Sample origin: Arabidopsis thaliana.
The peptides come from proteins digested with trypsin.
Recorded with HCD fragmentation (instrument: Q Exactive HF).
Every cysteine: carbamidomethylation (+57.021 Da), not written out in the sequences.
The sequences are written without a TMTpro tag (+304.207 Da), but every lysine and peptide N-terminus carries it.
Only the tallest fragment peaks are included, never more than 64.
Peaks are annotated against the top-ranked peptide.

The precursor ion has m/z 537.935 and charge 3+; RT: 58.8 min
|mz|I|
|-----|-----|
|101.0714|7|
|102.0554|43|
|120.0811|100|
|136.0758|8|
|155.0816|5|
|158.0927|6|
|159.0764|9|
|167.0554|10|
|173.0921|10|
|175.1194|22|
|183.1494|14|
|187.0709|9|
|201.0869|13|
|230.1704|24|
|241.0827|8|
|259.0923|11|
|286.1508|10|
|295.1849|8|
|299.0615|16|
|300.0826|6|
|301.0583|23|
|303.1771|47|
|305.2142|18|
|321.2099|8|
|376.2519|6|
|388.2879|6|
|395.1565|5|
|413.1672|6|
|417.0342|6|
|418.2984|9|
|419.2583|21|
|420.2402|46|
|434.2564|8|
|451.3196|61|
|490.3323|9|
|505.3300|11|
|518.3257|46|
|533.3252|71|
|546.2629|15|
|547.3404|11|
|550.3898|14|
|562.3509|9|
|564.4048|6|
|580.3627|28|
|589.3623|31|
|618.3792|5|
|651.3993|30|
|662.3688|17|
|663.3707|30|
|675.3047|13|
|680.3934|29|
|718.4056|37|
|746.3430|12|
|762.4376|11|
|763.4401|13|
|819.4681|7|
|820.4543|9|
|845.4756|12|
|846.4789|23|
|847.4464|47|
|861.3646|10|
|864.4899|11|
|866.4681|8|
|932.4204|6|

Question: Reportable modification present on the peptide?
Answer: None to report.

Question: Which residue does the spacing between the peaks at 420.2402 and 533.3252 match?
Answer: A gap of 113.0850 fits leucine or isoleucine (L/I), residue mass 113.0841.

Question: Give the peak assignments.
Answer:
101.0714  imm. Q
102.0554  imm. E
120.0811  imm. F
158.0927  y1-NH3
175.1194  y1
286.1508  y2-NH3
303.1771  y2
305.2142  tag ion
420.2402  b1
505.3300  a2
533.3252  b2
546.2629  y4
675.3047  y5
680.3934  b3
746.3430  y6
861.3646  y7

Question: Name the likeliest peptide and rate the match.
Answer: DLFADAEQDQR (99%)

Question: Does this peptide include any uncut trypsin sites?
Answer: The peptide contains none.